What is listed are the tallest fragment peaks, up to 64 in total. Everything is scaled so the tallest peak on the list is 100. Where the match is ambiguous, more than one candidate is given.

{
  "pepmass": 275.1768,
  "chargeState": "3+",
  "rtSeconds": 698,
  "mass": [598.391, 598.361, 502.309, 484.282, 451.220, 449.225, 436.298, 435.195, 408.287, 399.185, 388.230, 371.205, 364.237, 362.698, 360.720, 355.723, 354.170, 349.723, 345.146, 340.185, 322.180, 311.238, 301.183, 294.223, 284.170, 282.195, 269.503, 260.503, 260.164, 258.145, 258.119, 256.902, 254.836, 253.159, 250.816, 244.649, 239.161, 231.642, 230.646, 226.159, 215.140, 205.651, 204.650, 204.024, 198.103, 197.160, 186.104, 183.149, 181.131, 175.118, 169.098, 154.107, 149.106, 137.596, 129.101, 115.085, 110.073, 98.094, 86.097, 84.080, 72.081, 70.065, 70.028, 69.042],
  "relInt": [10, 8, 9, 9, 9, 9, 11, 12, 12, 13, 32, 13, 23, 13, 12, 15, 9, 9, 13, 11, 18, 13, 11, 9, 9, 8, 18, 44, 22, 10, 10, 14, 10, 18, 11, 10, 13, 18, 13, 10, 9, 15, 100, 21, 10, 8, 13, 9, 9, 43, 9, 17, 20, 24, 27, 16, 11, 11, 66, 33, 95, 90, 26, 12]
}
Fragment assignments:
175.12 → y1 +R
137.60 → y2++ +V
388.23 → y3 +N
598.36 → y5 +PI
226.16 → b2 +PK
436.30 → b4 +PI
371.21 → y3-NH3
186.10 → y3-NH3++
484.28 → y4-NH3
269.50 → p-NH3+++
70.07 → imm. P
72.08 → imm. V
84.08 → imm. K-NH3
86.10 → imm. L/I
Best candidate: PKPINVR (prob. 80%)
Precursor neutral mass: 822.509 Da

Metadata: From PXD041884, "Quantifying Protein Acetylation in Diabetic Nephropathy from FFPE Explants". The sample is from Homo sapiens. Sample details: material: kidney explant tissue (formalin-fixed paraffin-embedded); clinical group: diabetic kidney disease. Protease: trypsin. Spectra were acquired by CID fragmentation; the instrument was 6550 iFunnel Q-TOF LC/MS.